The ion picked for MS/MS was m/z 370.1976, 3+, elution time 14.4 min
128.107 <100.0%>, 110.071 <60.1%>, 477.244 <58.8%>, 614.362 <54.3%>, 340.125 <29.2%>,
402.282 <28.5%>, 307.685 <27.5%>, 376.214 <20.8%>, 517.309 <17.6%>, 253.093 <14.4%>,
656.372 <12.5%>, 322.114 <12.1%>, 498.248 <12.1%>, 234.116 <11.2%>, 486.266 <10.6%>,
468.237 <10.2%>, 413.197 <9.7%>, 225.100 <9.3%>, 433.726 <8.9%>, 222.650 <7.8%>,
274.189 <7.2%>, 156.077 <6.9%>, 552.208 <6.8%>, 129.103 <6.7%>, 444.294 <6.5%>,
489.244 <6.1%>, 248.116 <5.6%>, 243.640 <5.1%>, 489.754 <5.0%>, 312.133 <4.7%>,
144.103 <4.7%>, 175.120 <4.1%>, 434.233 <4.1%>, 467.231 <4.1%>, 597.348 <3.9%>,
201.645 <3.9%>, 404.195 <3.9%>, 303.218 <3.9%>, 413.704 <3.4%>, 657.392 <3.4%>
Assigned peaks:
mz,ion
303.218,y2+
402.282,y3+
201.645,y3++
517.309,y4+
614.362,y5+
307.685,y5++
376.214,y6++
433.726,y7++
477.244,y8++
248.116,b4++
129.103,y1-H2O+
468.237,y8-H2O++
128.107,a1+
225.100,internal-DH-CO
253.093,internal-DH
322.114,internal-SDH-H2O
340.125,internal-SDH
110.071,Imm-H
Peptide: (ac)-LSDHPDVRK
ID confidence: 99%
Mods: acetylation on the N-terminus | Chemical formula: C47H77N15O16 | Intensity explained: 77% | Bonds covered: 7 of 8 | Source protein: Cytosolic 10-formyltetrahydrofolate dehydrogenase (ALDH1L1, O75891) | Protein positions: 637-645 | Taxon: Homo sapiens | Order taken from the database: R8-K9

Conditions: Material from Homo sapiens was analysed. Protein digestion was performed with trypsin. Fragmentation mode: HCD.